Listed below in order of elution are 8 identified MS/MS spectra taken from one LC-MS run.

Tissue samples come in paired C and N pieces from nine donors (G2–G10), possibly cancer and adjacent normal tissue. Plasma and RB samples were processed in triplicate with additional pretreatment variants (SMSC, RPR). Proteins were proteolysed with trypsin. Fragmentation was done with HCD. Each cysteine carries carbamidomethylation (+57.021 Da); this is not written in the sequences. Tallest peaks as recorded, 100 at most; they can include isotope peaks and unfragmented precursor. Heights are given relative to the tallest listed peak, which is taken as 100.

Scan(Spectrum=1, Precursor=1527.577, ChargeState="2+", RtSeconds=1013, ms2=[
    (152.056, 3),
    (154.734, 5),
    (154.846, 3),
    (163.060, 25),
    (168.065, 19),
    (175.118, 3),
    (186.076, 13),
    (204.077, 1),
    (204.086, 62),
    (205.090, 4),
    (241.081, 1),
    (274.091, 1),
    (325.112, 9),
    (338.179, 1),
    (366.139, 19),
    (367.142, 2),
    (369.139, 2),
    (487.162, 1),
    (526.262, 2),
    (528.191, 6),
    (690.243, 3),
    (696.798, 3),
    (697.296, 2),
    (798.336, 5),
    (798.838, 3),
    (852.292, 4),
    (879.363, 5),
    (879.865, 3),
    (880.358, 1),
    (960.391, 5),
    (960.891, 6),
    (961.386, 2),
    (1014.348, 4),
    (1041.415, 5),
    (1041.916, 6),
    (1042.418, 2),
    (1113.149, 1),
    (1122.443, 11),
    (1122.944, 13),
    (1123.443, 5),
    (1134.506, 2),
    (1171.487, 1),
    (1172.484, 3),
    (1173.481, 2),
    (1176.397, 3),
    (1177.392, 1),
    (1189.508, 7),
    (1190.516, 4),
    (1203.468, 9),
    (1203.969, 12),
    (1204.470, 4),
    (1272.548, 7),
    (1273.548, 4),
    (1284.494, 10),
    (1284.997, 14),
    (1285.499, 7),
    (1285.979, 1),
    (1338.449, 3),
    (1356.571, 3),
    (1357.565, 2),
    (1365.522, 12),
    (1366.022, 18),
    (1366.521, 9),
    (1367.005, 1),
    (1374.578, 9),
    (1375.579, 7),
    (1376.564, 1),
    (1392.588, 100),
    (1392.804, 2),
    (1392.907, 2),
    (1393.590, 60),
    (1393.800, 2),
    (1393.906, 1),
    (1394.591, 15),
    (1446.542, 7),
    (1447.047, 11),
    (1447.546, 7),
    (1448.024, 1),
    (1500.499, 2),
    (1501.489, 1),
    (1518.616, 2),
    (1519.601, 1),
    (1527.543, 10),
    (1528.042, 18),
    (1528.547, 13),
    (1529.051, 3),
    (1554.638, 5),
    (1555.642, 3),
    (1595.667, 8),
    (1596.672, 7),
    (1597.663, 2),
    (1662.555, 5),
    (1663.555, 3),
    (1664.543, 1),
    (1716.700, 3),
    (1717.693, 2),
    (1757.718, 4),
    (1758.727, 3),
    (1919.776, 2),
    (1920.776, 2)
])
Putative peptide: EEQYN(HexNAc2Hex9)STYR [90%]
Peak annotations: 175.118 y1; 338.179 y2; 526.262 y4; 241.081 b2-H2O; 369.139 b3-H2O; 168.065 ox HexNAc-2H2O; 186.076 ox HexNAc-H2O; 204.086 ox HexNAc; 366.139 ox HexHexNAc; 528.191 ox Hex2HexNAc; 696.798 Y1^2+; 798.336 Y2^2+; 879.363 Y3^2+; 960.391 Y4^2+; 1041.415 Y5^2+; 1189.508 Y0; 1392.588 Y1; 1595.667 Y2; 1757.718 Y3; 1919.776 Y4; 205.090 ox HexNAc M+1; 367.142 ox HexHexNAc M+1; 697.296 Y1^2+ M+1; 798.838 Y2^2+ M+1; 879.865 Y3^2+ M+1; 960.891 Y4^2+ M+1; 961.386 Y4^2+ M+2; 1041.916 Y5^2+ M+1; 1042.418 Y5^2+ M+2; 1190.516 Y0 M+1; 1393.590 Y1 M+1; 1394.591 Y1 M+2; 1596.672 Y2 M+1; 1597.663 Y2 M+2; 1758.727 Y3 M+1; 1920.776 Y4 M+1

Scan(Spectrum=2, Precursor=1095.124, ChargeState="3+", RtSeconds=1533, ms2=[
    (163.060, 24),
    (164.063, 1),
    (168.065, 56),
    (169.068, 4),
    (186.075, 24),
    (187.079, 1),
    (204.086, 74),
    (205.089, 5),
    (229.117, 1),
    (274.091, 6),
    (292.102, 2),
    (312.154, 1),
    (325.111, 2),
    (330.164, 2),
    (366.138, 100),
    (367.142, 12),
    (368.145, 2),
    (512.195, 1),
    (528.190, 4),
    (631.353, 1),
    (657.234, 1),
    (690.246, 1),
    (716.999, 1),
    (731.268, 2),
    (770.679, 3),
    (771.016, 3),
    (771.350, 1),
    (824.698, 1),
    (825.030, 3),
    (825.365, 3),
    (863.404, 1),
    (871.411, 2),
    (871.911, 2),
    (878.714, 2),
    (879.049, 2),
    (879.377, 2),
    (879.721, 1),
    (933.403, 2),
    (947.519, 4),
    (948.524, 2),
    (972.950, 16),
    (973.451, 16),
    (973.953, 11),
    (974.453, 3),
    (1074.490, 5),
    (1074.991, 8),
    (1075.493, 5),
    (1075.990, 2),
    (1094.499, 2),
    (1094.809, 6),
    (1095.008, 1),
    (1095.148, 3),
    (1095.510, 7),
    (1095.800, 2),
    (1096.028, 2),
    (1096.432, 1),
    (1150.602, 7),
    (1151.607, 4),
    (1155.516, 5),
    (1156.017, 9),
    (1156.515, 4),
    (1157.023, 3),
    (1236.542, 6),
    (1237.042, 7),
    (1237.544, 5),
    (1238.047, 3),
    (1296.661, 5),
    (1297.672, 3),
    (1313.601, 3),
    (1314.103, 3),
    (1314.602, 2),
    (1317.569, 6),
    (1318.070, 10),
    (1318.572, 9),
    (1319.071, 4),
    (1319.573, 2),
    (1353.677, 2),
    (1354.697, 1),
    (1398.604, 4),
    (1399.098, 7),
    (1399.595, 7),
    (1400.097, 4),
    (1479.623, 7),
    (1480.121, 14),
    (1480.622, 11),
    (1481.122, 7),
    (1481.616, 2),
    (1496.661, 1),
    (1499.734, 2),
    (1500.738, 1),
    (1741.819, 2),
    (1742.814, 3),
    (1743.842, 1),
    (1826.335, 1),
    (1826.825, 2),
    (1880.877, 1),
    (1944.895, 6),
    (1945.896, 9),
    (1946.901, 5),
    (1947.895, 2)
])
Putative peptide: NMTLLVEK carrying about 2335 Da of N-glycan of unsettled composition, taking the precursor as the M+1 isotope peak [90%]
Peak annotations: 168.065 ox HexNAc-2H2O; 186.075 ox HexNAc-H2O; 204.086 ox HexNAc; 274.091 ox NeuAc-H2O; 292.102 ox NeuAc; 366.138 ox HexHexNAc; 512.195 ox HexHexNAcFuc; 528.190 ox Hex2HexNAc; 657.234 ox HexHexNAcNeuAc; 947.519 Y0; 1150.602 Y1; 1296.661 Y1+Fuc; 1353.677 Y2; 1499.734 Y2+Fuc; 229.117 VE internal; 169.068 ox HexNAc-2H2O M+1; 187.079 ox HexNAc-H2O M+1; 205.089 ox HexNAc M+1; 367.142 ox HexHexNAc M+1; 368.145 ox HexHexNAc M+2; 948.524 Y0 M+1; 1151.607 Y1 M+1; 1297.672 Y1+Fuc M+1; 1500.738 Y2+Fuc M+1

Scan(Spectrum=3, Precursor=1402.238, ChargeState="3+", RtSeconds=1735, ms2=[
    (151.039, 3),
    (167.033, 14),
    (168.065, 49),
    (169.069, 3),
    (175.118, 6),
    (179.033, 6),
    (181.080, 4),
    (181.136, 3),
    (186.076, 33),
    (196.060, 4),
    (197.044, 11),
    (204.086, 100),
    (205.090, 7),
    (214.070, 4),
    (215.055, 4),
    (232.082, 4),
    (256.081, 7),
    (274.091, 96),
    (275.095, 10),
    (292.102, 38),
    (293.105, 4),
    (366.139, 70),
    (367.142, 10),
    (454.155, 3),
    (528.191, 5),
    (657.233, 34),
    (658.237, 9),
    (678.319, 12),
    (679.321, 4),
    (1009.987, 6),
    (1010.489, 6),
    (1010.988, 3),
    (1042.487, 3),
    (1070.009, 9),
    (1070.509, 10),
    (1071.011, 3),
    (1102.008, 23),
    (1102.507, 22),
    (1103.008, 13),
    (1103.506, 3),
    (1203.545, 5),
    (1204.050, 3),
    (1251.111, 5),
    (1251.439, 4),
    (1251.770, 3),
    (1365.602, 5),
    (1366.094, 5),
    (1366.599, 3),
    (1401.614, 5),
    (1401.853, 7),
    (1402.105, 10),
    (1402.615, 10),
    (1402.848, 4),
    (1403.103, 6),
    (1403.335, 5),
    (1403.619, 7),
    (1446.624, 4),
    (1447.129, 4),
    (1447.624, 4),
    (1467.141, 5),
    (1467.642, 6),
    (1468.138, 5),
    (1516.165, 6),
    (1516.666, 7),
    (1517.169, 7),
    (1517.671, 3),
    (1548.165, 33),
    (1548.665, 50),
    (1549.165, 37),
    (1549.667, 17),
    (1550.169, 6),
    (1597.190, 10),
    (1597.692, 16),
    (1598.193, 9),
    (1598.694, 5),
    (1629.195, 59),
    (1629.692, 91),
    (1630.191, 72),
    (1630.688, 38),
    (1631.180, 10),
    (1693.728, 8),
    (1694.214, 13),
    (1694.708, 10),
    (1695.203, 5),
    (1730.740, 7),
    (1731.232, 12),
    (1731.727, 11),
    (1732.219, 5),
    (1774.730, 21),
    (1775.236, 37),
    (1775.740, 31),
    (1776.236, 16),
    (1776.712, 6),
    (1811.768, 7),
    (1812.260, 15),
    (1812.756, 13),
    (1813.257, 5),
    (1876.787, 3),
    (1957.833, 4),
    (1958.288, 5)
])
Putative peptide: RGTFTDCALANM(ox)TEQIR, glycosylated (about 2205 Da of glycan, composition uncertain) [90%]
Peak annotations: 175.118 y1; 678.319 b6; 168.065 ox HexNAc-2H2O; 186.076 ox HexNAc-H2O; 204.086 ox HexNAc; 274.091 ox NeuAc-H2O; 292.102 ox NeuAc; 366.139 ox HexHexNAc; 528.191 ox Hex2HexNAc; 657.233 ox HexHexNAcNeuAc; 1102.008 Y1^2+; 1203.545 Y2^2+; 1365.602 Y4^2+; 1446.624 Y5^2+; 169.069 ox HexNAc-2H2O M+1; 205.090 ox HexNAc M+1; 275.095 ox NeuAc-H2O M+1; 293.105 ox NeuAc M+1; 367.142 ox HexHexNAc M+1; 658.237 ox HexHexNAcNeuAc M+1; 679.321 b6 M+1; 1102.507 Y1^2+ M+1; 1103.008 Y1^2+ M+2; 1103.506 Y1^2+ M+3; 1204.050 Y2^2+ M+1; 1366.094 Y4^2+ M+1; 1366.599 Y4^2+ M+2; 1447.129 Y5^2+ M+1; 1447.624 Y5^2+ M+2

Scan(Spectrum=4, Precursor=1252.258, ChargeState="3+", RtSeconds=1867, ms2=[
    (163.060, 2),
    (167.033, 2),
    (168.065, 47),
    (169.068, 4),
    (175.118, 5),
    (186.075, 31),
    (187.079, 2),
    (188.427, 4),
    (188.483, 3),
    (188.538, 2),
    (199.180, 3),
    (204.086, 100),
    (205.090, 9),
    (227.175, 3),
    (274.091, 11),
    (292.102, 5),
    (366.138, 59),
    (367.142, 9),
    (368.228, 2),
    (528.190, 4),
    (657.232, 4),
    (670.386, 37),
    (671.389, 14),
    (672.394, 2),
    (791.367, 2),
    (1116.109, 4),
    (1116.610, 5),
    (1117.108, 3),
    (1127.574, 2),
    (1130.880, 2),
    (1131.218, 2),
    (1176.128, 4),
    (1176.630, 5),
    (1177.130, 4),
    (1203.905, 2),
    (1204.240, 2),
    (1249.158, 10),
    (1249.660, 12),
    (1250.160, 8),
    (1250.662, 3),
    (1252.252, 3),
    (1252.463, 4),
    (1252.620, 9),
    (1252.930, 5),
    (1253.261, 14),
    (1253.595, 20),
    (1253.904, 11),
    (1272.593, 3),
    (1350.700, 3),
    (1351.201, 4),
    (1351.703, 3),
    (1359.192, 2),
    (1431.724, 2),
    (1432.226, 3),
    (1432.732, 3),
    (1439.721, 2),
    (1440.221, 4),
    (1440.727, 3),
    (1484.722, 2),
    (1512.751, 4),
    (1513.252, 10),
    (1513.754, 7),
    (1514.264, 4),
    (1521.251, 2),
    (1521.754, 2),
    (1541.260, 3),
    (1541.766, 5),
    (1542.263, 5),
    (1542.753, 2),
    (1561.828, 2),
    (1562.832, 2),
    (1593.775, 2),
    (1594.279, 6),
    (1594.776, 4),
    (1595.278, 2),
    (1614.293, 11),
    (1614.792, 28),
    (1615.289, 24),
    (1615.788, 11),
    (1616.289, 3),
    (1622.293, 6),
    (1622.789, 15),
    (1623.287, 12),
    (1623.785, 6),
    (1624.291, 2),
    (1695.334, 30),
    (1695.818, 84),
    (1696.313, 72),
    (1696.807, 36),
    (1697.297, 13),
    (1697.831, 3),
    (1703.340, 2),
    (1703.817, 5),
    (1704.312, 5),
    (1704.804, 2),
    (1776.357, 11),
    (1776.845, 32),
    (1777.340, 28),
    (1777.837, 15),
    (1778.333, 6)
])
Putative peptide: IIVPLNNRENISDPTSPLR carrying about 1607 Da of N-glycan of unsettled composition [90%]
Peak annotations: 175.118 y1; 670.386 y6; 227.175 b2; 368.228 y3-NH3; 199.180 a2; 168.065 ox HexNAc-2H2O; 186.075 ox HexNAc-H2O; 204.086 ox HexNAc; 366.138 ox HexHexNAc; 528.190 ox Hex2HexNAc; 1176.128 Y1^2+; 1249.158 Y1+Fuc^2+; 1350.700 Y2+Fuc^2+; 1439.721 Y4^2+; 1252.252 prec^3+; 169.068 ox HexNAc-2H2O M+1; 187.079 ox HexNAc-H2O M+1; 205.090 ox HexNAc M+1; 367.142 ox HexHexNAc M+1; 671.389 y6 M+1; 672.394 y6 M+2; 1176.630 Y1^2+ M+1; 1177.130 Y1^2+ M+2; 1249.660 Y1+Fuc^2+ M+1; 1250.160 Y1+Fuc^2+ M+2; 1250.662 Y1+Fuc^2+ M+3; 1351.201 Y2+Fuc^2+ M+1; 1351.703 Y2+Fuc^2+ M+2; 1440.221 Y4^2+ M+1; 1440.727 Y4^2+ M+2

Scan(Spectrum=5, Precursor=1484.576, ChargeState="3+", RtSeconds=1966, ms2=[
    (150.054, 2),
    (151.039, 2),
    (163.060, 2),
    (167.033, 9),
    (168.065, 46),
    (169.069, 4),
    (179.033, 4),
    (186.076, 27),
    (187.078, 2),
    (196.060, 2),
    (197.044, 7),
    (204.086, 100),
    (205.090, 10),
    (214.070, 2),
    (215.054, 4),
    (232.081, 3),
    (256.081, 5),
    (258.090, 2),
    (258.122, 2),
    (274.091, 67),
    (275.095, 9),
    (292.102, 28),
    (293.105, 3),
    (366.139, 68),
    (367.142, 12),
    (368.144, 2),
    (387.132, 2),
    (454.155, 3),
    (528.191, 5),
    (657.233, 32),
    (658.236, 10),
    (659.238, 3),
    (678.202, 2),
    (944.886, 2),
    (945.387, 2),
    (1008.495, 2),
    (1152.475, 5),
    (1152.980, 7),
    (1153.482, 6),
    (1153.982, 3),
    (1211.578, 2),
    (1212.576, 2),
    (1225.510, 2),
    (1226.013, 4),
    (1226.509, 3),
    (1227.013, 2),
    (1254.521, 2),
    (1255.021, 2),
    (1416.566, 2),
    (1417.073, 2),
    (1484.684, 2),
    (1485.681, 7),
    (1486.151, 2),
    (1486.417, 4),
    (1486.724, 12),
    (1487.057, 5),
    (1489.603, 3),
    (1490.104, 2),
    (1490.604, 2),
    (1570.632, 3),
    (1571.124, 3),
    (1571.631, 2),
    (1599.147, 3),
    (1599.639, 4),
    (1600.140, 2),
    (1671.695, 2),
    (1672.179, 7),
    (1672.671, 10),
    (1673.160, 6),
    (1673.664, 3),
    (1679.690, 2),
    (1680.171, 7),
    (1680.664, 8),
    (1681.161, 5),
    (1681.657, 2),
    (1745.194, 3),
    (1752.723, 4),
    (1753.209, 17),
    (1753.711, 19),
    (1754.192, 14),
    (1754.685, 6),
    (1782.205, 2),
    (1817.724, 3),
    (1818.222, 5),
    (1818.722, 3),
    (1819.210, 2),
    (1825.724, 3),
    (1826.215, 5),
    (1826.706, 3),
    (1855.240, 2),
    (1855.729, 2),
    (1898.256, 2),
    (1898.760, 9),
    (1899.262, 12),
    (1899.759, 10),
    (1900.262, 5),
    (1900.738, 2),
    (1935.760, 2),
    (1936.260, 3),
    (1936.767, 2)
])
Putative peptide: AWGTPCEMCPAVN(HexNAc4Hex5Fuc1NeuAc2)TSEYK [90%]
Peak annotations: 1008.495 y9; 258.122 b2; 1570.632 y13-H2O; 168.065 ox HexNAc-2H2O; 186.076 ox HexNAc-H2O; 204.086 ox HexNAc; 274.091 ox NeuAc-H2O; 292.102 ox NeuAc; 366.139 ox HexHexNAc; 528.191 ox Hex2HexNAc; 657.233 ox HexHexNAcNeuAc; 1152.475 Y1^2+; 1225.510 Y1+Fuc^2+; 258.090 PC internal; 387.132 PCE internal; 678.202 PCEMC internal; 169.069 ox HexNAc-2H2O M+1; 187.078 ox HexNAc-H2O M+1; 205.090 ox HexNAc M+1; 275.095 ox NeuAc-H2O M+1; 293.105 ox NeuAc M+1; 367.142 ox HexHexNAc M+1; 368.144 ox HexHexNAc M+2; 658.236 ox HexHexNAcNeuAc M+1; 659.238 ox HexHexNAcNeuAc M+2; 1152.980 Y1^2+ M+1; 1153.482 Y1^2+ M+2; 1153.982 Y1^2+ M+3; 1226.013 Y1+Fuc^2+ M+1; 1226.509 Y1+Fuc^2+ M+2; 1227.013 Y1+Fuc^2+ M+3; 1571.631 y13-H2O M+1

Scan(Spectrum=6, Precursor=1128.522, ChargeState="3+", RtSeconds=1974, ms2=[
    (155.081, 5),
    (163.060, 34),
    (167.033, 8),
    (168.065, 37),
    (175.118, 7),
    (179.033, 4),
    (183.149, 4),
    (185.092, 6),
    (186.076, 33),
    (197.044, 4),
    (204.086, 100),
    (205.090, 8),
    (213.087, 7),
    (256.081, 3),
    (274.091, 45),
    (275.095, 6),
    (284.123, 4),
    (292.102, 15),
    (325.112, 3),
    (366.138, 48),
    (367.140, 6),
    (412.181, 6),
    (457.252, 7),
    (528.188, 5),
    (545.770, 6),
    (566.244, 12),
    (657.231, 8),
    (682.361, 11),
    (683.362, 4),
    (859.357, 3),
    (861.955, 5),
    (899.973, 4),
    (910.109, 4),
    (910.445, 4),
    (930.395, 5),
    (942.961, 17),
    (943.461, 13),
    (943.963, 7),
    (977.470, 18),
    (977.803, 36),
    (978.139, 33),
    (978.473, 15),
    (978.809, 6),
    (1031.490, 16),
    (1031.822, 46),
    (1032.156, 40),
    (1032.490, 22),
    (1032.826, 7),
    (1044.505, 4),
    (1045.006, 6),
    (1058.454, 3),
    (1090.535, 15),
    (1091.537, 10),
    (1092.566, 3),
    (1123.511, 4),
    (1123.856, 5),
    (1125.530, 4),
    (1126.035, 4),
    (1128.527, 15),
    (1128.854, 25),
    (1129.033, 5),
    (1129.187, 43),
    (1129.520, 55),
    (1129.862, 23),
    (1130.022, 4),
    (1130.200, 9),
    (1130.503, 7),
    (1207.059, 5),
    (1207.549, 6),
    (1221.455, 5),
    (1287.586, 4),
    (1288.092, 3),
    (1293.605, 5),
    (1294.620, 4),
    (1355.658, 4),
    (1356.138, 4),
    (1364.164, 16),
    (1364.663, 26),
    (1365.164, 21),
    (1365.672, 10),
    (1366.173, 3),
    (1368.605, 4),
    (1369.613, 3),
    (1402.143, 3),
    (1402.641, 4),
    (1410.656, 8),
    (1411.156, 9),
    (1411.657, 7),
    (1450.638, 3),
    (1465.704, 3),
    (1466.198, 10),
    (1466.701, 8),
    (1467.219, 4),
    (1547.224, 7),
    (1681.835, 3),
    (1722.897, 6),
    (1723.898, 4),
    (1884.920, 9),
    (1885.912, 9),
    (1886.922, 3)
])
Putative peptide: DPAQDFGQAGAAGPLGAIPSSHPQPANR + O-linked sugar of composition HexNAc1Hex1NeuAc1 (+656.228 Da) (site open) [90%]
Peak annotations: 175.118 y1; 457.252 y4; 682.361 y6; 1090.535 y10; 545.770 y10^2+; 213.087 b2; 284.123 b3; 412.181 b4; 859.357 b8; 930.395 b9; 1058.454 b11; 1722.897 y18-H2O; 861.955 y18-H2O^2+; 185.092 a2; 168.065 ox HexNAc-2H2O; 186.076 ox HexNAc-H2O; 204.086 ox HexNAc; 274.091 ox NeuAc-H2O; 292.102 ox NeuAc; 366.138 ox HexHexNAc; 657.231 ox HexHexNAcNeuAc; 977.470 Y1^3+; 1364.164 Y0^2+; 1465.704 Y1^2+; 1128.527 prec^3+; 155.081 GP internal; 205.090 ox HexNAc M+1; 275.095 ox NeuAc-H2O M+1; 367.140 ox HexHexNAc M+1; 683.362 y6 M+1; 977.803 Y1^3+ M+1; 978.139 Y1^3+ M+2; 978.473 Y1^3+ M+3; 1091.537 y10 M+1; 1128.854 prec^3+ M+1; 1129.187 prec^3+ M+2; 1129.520 prec^3+ M+3; 1364.663 Y0^2+ M+1; 1365.164 Y0^2+ M+2; 1365.672 Y0^2+ M+3; 1466.198 Y1^2+ M+1; 1466.701 Y1^2+ M+2; 1723.898 y18-H2O M+1

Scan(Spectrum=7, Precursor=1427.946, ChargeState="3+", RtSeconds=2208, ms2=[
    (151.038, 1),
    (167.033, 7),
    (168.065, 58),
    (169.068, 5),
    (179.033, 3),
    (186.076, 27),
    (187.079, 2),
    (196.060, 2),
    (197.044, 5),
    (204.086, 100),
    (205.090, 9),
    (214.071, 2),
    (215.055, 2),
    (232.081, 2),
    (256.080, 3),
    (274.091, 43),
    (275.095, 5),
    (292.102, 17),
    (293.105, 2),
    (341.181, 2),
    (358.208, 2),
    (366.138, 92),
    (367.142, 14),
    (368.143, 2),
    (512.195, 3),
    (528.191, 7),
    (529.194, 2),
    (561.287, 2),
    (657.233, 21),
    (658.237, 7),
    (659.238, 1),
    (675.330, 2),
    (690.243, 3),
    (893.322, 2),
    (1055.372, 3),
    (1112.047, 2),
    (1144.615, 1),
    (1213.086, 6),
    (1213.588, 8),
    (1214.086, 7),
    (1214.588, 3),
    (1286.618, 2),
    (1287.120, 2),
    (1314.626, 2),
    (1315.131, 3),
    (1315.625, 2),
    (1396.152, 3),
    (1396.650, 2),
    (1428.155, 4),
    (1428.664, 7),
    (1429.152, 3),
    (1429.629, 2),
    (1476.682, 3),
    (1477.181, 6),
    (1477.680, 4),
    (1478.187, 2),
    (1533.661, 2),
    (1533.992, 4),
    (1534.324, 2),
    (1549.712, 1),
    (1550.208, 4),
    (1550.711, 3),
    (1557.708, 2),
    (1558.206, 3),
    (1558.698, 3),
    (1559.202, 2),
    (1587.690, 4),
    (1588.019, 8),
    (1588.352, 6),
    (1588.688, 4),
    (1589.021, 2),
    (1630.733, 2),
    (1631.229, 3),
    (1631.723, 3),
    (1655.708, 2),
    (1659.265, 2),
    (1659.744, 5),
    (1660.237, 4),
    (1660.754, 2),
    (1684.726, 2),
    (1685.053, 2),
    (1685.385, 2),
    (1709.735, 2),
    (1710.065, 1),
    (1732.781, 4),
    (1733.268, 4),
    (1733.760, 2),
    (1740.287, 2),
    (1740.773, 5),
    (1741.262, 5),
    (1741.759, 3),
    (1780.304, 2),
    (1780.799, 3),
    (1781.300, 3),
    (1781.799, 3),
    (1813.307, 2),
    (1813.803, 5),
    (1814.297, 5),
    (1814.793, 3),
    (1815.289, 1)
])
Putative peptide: VMYTTQGGGEAWGISVLNPN(HexNAc4Hex5Fuc1NeuAc1)K [90%]
Peak annotations: 358.208 y3; 341.181 y3-NH3; 168.065 ox HexNAc-2H2O; 186.076 ox HexNAc-H2O; 204.086 ox HexNAc; 274.091 ox NeuAc-H2O; 292.102 ox NeuAc; 366.138 ox HexHexNAc; 512.195 ox HexHexNAcFuc; 528.191 ox Hex2HexNAc; 657.233 ox HexHexNAcNeuAc; 1213.086 Y1^2+; 1314.626 Y2^2+; 1476.682 Y4^2+; 1557.708 Y5^2+; 169.068 ox HexNAc-2H2O M+1; 187.079 ox HexNAc-H2O M+1; 205.090 ox HexNAc M+1; 275.095 ox NeuAc-H2O M+1; 293.105 ox NeuAc M+1; 367.142 ox HexHexNAc M+1; 368.143 ox HexHexNAc M+2; 529.194 ox Hex2HexNAc M+1; 658.237 ox HexHexNAcNeuAc M+1; 659.238 ox HexHexNAcNeuAc M+2; 1213.588 Y1^2+ M+1; 1214.086 Y1^2+ M+2; 1214.588 Y1^2+ M+3; 1315.131 Y2^2+ M+1; 1315.625 Y2^2+ M+2; 1477.181 Y4^2+ M+1; 1477.680 Y4^2+ M+2; 1478.187 Y4^2+ M+3; 1558.206 Y5^2+ M+1; 1558.698 Y5^2+ M+2; 1559.202 Y5^2+ M+3

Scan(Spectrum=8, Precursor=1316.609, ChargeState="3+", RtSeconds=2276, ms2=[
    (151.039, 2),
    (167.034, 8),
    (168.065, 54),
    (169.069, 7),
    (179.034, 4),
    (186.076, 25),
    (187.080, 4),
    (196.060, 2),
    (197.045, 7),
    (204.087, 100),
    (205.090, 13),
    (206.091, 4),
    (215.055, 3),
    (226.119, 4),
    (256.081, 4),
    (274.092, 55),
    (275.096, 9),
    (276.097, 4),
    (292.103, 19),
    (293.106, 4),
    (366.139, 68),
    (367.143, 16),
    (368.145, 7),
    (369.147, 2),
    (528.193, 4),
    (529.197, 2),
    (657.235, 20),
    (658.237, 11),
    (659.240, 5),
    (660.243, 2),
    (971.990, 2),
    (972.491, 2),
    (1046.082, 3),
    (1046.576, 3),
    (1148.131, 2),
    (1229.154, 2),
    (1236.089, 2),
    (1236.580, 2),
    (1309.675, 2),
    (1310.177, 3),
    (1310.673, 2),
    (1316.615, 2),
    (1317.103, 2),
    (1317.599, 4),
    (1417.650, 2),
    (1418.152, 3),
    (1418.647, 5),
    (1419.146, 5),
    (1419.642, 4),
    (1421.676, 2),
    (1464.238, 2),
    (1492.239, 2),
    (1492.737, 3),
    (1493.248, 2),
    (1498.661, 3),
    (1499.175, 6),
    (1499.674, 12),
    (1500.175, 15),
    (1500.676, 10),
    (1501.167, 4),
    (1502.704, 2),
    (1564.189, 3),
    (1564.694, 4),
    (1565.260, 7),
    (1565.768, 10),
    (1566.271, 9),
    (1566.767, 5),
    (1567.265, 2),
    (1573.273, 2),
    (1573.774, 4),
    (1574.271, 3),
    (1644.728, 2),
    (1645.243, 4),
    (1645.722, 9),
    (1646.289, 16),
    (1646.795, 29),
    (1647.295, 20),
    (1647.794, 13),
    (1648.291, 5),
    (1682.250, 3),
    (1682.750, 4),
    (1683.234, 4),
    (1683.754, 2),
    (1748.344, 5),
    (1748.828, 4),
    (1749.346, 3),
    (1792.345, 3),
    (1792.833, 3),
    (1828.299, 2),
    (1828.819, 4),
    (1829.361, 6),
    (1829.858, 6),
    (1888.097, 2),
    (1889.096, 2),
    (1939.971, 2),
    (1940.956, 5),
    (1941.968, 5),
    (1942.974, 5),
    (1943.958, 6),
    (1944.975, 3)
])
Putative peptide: IFLKEVN(HexNAc4Hex5Fuc1NeuAc1)DTLLVNELK [90%]
Peak annotations: 168.065 ox HexNAc-2H2O; 186.076 ox HexNAc-H2O; 204.087 ox HexNAc; 274.092 ox NeuAc-H2O; 292.103 ox NeuAc; 366.139 ox HexHexNAc; 528.193 ox Hex2HexNAc; 657.235 ox HexHexNAcNeuAc; 1046.082 Y1^2+; 1309.675 Y4^2+; 1888.097 Y0; 1316.615 prec^3+; 169.069 ox HexNAc-2H2O M+1; 187.080 ox HexNAc-H2O M+1; 205.090 ox HexNAc M+1; 206.091 ox HexNAc M+2; 275.096 ox NeuAc-H2O M+1; 276.097 ox NeuAc-H2O M+2; 293.106 ox NeuAc M+1; 367.143 ox HexHexNAc M+1; 368.145 ox HexHexNAc M+2; 369.147 ox HexHexNAc M+3; 529.197 ox Hex2HexNAc M+1; 658.237 ox HexHexNAcNeuAc M+1; 659.240 ox HexHexNAcNeuAc M+2; 660.243 ox HexHexNAcNeuAc M+3; 1046.576 Y1^2+ M+1; 1310.177 Y4^2+ M+1; 1310.673 Y4^2+ M+2; 1889.096 Y0 M+1